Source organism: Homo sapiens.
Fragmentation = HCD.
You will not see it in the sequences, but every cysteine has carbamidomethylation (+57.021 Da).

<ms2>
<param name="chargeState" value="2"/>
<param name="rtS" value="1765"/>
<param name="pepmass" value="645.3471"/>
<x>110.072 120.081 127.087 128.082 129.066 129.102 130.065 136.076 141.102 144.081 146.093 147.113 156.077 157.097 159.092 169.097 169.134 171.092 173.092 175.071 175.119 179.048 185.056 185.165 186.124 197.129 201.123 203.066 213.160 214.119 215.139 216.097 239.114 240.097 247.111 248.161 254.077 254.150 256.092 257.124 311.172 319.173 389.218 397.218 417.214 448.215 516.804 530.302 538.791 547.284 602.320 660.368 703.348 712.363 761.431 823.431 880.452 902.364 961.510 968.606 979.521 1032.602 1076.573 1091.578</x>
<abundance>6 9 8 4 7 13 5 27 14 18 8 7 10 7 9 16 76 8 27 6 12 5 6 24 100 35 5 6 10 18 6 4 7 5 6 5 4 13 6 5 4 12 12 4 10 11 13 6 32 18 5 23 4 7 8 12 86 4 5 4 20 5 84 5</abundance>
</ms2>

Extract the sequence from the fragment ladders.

A precursor at m/z 645.3471 with charge 2+ means a neutral mass of 1288.680 Da.

We read the y series from the C-terminus, starting from water plus a proton (19.018):
y1 175.119: +156.101 = R
y3 319.173: +144.054 = a gap that could be G + S
y4 448.215: +129.042 = E
y5 547.284: +99.069 = V
y6 660.368: +113.084 = L/I
y7 823.431: +163.063 = Y
y8 880.452: +57.021 = G
y9 979.521: +99.069 = V
y10 1076.573: +97.052 = P
Last y -> MH+ (whole peptide): 213.11 = a gap that could be G + R, or N + V

From the N-terminus, the b series, with one proton (1.007) as its origin:
b2 214.119: +213.112 = a gap that could be G + R, or N + V
b3 311.172: +97.053 = P

The steps fix <213.112>PVGYLVE<144.054>R, where a mass stands for residues that they leave open. L = Leu or Ile.

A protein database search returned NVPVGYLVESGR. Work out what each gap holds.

213.112 Da is NV, whose residues add up to 213.111.
144.054 Da is SG, whose residues add up to 144.053.
Peptide mass: 1288.678 Da (calculated).

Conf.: 99%
What each peak is: a2+ (186.124); y8+ (880.452); y10+ (1076.573); VP-CO internal (169.134); VP internal (197.129); y10++ (538.791); immonium Y (136.076); LV-CO internal (185.165); y6+ (660.368); y9+ (979.521); b2+ (214.119); y5+ (547.284); PVG internal (254.150); VG-CO internal (129.102); y1+ (175.119); y3+ (319.173); y7+ (823.431); y4+ (448.215); PVGY internal (417.214); LV internal (213.160); VG internal (157.097); PVGYL internal (530.302); y9-H2O+ (961.510); b3+ (311.172)